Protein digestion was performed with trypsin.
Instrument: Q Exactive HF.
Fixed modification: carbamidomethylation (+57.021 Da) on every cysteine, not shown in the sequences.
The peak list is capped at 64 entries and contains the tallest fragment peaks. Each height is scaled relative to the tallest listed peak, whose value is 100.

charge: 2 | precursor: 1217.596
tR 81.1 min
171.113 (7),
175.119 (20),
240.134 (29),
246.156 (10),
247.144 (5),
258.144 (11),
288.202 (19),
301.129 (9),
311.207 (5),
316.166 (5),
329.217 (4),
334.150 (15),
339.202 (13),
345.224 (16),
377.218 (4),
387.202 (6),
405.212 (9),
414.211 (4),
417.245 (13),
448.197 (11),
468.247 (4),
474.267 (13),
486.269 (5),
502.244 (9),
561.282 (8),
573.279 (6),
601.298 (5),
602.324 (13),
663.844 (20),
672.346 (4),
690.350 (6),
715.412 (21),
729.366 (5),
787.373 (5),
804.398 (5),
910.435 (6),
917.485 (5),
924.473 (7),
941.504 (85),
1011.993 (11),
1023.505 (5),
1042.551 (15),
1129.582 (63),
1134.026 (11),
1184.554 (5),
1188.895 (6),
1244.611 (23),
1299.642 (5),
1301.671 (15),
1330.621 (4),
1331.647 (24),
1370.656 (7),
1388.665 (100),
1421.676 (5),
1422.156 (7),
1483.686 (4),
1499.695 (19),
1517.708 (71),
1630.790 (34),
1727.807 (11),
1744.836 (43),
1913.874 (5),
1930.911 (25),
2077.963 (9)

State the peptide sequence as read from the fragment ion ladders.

Taking the precursor at m/z 1217.596 with its charge of 2+, we get a neutral mass of 2433.177 Da.

y-ion ladder, read starting at the C-terminus, from H2O plus a proton (19.018):
y1 175.119: +156.101 = R
y2 246.156: +71.037 = A
y3 345.224: +99.068 = V
y4 474.267: +129.043 = E
y5 602.324: +128.057 = Q
y6 715.412: +113.088 = L/I
y8 941.504: +226.092 = a gap that could be E + P
y9 1042.551: +101.047 = T
y10 1129.582: +87.031 = S
y11 1244.611: +115.029 = D
y12 1331.647: +87.036 = S
y13 1388.665: +57.018 = G
y14 1517.708: +129.043 = E
y15 1630.790: +113.082 = L/I
y16 1744.836: +114.046 = N
y17 1930.911: +186.075 = W
y18 2077.963: +147.052 = F
Last y ion to MH+: 356.22 = a stretch of undetermined residues

b ions in order from the N-terminus, measured from a proton (1.007):
b2 171.113: +170.106 = a gap that could be A + V, or G + L/I
b3 258.144: +87.031 = S
b? 804.398: +546.254 = a stretch of undetermined residues
b? 917.485: +113.087 = L/I

Across the two ladders, b 258.144 to the complement of y 2077.963: 99.08 = V

What the steps support is <170.106>SVFWNLEGSDST<226.092>LQEVAR; they leave the rest open. L is written for L/I.

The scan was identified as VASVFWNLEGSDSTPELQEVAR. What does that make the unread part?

170.106 Da is VA, whose residues add up to 170.106.
226.092 Da is PE, whose residues add up to 226.095.
Peptide mass: 2433.181 Da (calculated).

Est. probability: 99%
Peak labels: {"y1 +R": 175.119, "y2 +A": 246.156, "y3 +V": 345.224, "y4 +E": 474.267, "y5 +Q": 602.324, "y6 +L": 715.412, "y8 +PE": 941.504, "y9 +T": 1042.551, "y10 +S": 1129.582, "y11 +D": 1244.611, "y12 +S": 1331.647, "y13 +G": 1388.665, "y14 +E": 1517.708, "y15 +L": 1630.790, "y16 +N": 1744.836, "y17 +W": 1930.911, "y18 +F": 2077.963, "b2 +VA": 171.113, "b3 +S": 258.144, "b7": 804.398, "b8 +L": 917.485, "y8-NH3": 924.473, "y13-H2O": 1370.656, "y14-H2O": 1499.695, "y16-NH3": 1727.807, "y17-NH3": 1913.874, "b3-H2O": 240.134, "b4-H2O": 339.202, "b5-H2O": 486.269, "b6-H2O": 672.346, "b7-NH3": 787.373, "internal VF": 247.144, "internal WN": 301.129, "internal ASVF": 405.212, "internal WNL": 414.211, "internal FWN": 448.197, "internal PELQ": 468.247, "internal FWNL": 561.282}